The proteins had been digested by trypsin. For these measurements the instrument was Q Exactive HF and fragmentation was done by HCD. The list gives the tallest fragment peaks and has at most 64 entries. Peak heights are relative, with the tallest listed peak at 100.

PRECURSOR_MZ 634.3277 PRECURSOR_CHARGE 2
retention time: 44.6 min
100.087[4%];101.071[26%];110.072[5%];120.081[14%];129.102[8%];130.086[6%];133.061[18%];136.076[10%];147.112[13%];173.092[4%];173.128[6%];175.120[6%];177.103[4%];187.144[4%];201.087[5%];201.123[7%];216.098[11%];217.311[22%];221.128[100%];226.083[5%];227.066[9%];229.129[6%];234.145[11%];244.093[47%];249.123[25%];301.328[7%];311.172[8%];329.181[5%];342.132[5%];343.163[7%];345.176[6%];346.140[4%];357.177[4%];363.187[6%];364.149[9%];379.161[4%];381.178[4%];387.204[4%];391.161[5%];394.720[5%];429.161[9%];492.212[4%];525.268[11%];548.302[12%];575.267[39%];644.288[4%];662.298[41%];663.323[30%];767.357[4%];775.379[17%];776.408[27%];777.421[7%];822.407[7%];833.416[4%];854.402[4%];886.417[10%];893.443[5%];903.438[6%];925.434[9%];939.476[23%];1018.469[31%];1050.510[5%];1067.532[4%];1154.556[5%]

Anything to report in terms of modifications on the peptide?
No reportable modification.

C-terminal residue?
K (lysine).

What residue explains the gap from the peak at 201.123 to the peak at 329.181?
Subtraction gives 128.058, which matches the residue mass of glutamine (Q) (128.059).

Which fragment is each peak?
101.071 → immonium Q
129.102 → y(1)-H2O
130.086 → y(1)-NH3
136.076 → immonium Y
147.112 → y(1)
173.128 → a(2)
201.123 → b(2)
311.172 → b(3)-H2O
329.181 → b(3)
379.161 → int(SQY)
525.268 → y(9)-H2O(2+)
548.302 → y(5)
663.323 → y(6)
776.408 → y(7)
939.476 → y(8)
1050.510 → y(9)-NH3
1067.532 → y(9)
1154.556 → y(10)

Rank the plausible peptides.
1) LSQYLDSSQVK: very strong, 99%

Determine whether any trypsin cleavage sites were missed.
No.

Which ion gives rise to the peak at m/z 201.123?
The signal at m/z 201.123 is annotated b(2): the first 2 residues (LS), charge 1+.

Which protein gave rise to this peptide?
Stalled ribosome sensor GCN1 (Gcn1, E9PVA8), residues 1244 to 1254.